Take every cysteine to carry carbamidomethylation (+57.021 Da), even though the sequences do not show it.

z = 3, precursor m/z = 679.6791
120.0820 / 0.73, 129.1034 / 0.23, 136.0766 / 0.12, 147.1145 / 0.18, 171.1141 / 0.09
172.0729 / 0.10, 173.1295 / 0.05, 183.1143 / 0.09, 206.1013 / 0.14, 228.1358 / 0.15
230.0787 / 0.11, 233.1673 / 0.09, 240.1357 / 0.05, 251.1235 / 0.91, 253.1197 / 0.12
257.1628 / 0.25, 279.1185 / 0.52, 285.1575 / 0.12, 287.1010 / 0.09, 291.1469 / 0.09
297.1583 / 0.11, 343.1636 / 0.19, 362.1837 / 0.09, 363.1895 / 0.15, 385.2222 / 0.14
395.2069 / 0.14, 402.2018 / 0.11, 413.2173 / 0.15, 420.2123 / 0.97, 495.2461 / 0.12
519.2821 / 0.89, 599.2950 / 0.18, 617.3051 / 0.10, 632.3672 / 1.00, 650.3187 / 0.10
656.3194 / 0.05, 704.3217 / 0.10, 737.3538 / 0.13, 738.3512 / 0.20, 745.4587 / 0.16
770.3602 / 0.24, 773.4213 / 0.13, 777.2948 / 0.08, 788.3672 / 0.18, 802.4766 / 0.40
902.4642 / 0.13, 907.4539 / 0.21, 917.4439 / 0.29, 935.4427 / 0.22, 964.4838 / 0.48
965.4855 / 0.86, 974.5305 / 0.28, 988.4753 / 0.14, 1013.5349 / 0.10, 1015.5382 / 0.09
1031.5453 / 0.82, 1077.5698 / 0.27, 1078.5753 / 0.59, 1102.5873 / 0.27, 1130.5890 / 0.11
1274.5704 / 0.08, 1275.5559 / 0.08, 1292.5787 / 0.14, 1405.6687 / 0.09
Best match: GGGLGAGFGGGFAGGDGLLVGSEK
Confidence in the match: firm
PTMs: none
Theoretical neutral mass: 2035.9963 Da
Share of listed intensity explained: 62%
Bonds covered: 15 of 23
Source protein: Keratin, type I cytoskeletal 16 (KRT16, P08779)
Residues: 95-118
Organism: Homo sapiens
Residues whose order the peaks leave open: G5-A6, G7-F8, G15-D16, S22-E23
Labelled peaks: {"y1 +K": 147.1145, "y3 +SE": 363.1895, "y4 +G": 420.2123, "y5 +V": 519.2821, "y6 +L": 632.3672, "y7 +L": 745.4587, "y8 +G": 802.4766, "y10 +GD": 974.5305, "y11 +G": 1031.5453, "y12 +A": 1102.5873, "b3 +GGG": 172.0729, "b4 +L": 285.1575, "b6 +GA": 413.2173, "b8 +GF": 617.3051, "b11 +GGG": 788.3672, "b12 +F": 935.4427, "b17": 1292.5787, "b18 +L": 1405.6687, "y1-H2O": 129.1034, "y4-H2O": 402.2018, "y11-H2O": 1013.5349, "b6-H2O": 395.2069, "b8-H2O": 599.2950, "b9-H2O": 656.3194, "b11-H2O": 770.3602, "b12-H2O": 917.4439, "b13-H2O": 988.4753, "b17-H2O": 1274.5704, "a4": 257.1628, "a6": 385.2222, "a12": 907.4539, "internal-GL": 171.1141, "internal-GGL": 228.1358, "internal-GGD": 230.0787, "internal-GGDG": 287.1010, "internal-GDGL": 343.1636, "immonium F": 120.0820}

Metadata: Sample source (organism): Homo sapiens. Fragmentation was done with HCD.